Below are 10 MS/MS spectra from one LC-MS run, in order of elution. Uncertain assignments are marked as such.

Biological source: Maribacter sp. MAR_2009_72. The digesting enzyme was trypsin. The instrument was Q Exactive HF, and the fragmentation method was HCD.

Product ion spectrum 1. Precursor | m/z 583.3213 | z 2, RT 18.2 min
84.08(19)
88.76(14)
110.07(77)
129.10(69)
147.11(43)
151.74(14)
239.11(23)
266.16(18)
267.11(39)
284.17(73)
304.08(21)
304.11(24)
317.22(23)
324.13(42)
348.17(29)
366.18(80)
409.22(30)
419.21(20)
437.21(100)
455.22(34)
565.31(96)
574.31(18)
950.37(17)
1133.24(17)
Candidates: none found

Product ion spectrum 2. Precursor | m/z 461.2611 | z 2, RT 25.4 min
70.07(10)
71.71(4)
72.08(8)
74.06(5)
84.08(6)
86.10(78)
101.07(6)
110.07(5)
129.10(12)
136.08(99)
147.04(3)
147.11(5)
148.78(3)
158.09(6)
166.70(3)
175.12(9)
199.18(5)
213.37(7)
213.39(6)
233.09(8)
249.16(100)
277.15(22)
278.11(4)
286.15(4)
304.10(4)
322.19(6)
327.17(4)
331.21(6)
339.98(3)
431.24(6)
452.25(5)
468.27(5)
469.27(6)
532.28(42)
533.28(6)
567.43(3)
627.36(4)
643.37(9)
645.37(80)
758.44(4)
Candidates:
  YIITQQR (confidence 90%)
Peak labels:
immonium T 74.06
immonium L/I 86.10
immonium Q 101.07
immonium Y 136.08
y1-NH3 158.09
y1 175.12
a2 249.16
b2 277.15
y2-NH3 286.15
y3 431.24
prec-H2O++ 452.25
y4 532.28
y5-H2O 627.36
y5 645.37
y6 758.44

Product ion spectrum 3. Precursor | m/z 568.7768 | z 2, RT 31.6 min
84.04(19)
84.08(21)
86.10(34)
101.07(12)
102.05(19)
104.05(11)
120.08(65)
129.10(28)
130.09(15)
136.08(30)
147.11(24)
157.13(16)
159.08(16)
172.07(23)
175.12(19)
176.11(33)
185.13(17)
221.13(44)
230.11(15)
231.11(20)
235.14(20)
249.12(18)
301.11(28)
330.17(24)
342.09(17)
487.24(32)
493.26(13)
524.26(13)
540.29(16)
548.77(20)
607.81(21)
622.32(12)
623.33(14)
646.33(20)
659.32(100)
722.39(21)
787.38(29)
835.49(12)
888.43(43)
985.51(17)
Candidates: no confident match

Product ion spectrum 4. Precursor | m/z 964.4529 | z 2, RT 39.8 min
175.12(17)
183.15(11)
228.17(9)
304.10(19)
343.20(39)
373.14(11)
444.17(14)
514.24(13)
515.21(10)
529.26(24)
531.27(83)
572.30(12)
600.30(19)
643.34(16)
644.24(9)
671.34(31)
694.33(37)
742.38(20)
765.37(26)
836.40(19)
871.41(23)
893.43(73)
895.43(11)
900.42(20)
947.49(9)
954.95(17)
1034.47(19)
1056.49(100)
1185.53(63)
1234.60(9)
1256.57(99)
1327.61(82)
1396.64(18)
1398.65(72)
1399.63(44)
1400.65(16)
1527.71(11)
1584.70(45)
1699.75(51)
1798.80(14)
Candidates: no confident match

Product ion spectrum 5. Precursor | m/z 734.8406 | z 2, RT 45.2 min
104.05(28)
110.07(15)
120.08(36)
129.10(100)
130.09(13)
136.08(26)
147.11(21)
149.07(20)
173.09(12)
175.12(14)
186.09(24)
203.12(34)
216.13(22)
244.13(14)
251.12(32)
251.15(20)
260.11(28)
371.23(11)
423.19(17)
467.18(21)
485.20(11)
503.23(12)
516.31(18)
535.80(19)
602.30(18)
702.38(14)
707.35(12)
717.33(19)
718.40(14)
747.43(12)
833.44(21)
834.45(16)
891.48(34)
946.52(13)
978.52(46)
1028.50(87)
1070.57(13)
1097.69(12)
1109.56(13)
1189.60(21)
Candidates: no reliable match

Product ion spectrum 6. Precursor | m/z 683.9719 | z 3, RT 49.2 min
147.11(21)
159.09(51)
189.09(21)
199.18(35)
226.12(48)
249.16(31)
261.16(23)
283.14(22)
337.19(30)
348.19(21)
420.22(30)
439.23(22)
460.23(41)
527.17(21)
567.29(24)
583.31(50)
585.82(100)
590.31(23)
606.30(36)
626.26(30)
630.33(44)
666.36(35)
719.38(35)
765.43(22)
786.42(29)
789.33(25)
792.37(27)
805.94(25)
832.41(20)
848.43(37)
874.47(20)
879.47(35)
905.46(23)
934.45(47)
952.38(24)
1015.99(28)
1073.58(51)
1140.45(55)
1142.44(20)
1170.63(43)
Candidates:
  ESQENRENEPEWMIMK (confidence 40%)
Peak labels:
y1 147.11
immonium W 159.09
a2 189.09
y7 934.45

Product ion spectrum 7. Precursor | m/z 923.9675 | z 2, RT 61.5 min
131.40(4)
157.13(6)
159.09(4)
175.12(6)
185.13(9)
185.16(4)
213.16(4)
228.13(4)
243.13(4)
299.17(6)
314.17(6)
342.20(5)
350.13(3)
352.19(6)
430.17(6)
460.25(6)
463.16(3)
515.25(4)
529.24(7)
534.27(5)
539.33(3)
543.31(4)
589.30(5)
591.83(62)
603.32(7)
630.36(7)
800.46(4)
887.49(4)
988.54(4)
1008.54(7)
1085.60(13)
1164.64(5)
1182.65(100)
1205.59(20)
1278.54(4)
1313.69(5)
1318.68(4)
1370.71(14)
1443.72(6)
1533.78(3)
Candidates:
  ALEYGMPPTSGIGIGIDR (confidence 90%)
Peak labels:
a2 157.13
y1 175.12
b2 185.13
int. GIG 228.13
int. LE 243.13
b3 314.17
int. EYG 350.13
y4 460.25
y11++ 543.31
y12++ 591.83
y6 630.36
y8 800.46
y9 887.49
y10 988.54
y11 1085.60
y12-H2O 1164.64
y12 1182.65
y13 1313.69
y14 1370.71
y15 1533.78

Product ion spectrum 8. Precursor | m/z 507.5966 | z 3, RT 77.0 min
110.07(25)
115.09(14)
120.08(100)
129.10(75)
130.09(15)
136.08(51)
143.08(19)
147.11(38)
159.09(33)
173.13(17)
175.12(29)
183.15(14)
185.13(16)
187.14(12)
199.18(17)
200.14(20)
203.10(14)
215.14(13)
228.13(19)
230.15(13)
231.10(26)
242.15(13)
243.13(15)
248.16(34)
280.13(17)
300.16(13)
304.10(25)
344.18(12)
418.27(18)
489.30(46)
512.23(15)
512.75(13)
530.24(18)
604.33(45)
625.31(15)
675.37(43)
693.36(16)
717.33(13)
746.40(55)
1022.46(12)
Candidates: unidentified

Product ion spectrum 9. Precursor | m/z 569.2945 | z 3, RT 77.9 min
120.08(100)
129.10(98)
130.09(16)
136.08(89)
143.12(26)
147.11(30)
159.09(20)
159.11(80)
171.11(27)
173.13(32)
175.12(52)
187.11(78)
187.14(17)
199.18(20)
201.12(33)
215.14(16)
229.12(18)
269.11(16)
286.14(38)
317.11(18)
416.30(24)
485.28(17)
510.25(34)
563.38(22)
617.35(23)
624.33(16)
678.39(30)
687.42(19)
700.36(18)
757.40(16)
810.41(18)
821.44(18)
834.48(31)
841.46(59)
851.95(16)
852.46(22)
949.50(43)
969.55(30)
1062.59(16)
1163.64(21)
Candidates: unknown

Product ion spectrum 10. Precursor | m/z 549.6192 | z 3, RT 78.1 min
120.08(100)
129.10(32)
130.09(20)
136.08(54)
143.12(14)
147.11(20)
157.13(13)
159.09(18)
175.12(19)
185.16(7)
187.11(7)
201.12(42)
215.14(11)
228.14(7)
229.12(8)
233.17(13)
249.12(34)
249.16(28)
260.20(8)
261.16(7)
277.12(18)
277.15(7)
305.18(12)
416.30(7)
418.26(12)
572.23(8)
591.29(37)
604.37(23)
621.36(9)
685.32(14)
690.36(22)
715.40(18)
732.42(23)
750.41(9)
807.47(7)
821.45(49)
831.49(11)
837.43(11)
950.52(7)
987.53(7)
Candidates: unassigned